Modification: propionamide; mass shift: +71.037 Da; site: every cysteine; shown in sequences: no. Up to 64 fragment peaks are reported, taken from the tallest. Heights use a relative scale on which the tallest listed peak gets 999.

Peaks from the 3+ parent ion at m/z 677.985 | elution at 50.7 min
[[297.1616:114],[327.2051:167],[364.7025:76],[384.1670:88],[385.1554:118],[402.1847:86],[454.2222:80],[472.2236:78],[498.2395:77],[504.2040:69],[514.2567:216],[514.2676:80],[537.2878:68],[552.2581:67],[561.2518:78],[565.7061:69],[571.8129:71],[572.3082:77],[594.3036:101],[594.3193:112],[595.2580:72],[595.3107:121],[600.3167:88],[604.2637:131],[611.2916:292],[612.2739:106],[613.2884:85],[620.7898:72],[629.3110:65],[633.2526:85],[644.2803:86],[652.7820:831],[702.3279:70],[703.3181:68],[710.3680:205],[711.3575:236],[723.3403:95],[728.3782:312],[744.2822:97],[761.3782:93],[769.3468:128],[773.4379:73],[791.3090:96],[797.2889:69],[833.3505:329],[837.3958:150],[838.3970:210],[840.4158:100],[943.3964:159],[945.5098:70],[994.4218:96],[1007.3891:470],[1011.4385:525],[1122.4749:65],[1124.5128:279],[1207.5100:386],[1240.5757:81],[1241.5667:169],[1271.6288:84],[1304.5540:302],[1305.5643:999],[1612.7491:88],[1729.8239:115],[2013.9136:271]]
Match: QCVINVPSLCGM[Oxidation]DHTEK [0.98]
PTMs: oxidation on M12; Molecular formula: C83H138N24O29S3; Bonds covered: 8 of 16; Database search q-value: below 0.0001; Stretches of unproven order: Q1-C2, I4-N5, S8-L9, G11-D13, H14-K17
Identified fragments: 652.7820 y11(2+), 1007.3891 y8, 1207.5100 y10, 833.3505 y7, 728.3782 b6, 1304.5540 y11, 611.2916 b5-H2O, 711.3575 b6-NH3, 514.2567 y4, 710.3680 b6-H2O, 327.2051 internal VIN, 943.3964 y8-CH4SO, 604.2637 y10(2+), 769.3468 y7-CH4SO, 385.1554 b3-NH3, 1729.8239 y15, 612.2739 b5-NH3, 1612.7491 y14-H2O, 384.1670 b3-H2O, 402.1847 b3, 644.2803 y11-NH3(2+), 472.2236 internal PSLC, 498.2395 b4-NH3, 595.2580 y10-H2O(2+), 620.7898 y11-CH4SO(2+), 702.3279 y12(2+), 504.2040 y8(2+), 629.3110 b5

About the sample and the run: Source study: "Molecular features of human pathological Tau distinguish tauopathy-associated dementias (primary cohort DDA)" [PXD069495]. The biological material was derived from Homo sapiens. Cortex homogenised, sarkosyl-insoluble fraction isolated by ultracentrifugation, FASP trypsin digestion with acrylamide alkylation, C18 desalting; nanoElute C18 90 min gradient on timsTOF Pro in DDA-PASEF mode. Conditions of this sample: material: cerebral cortex; clinical group: chronic traumatic encephalopathy; extract: sarkosyl-insoluble fraction. Proteins were subjected to digestion with trypsin. MS used: timsTOF Pro.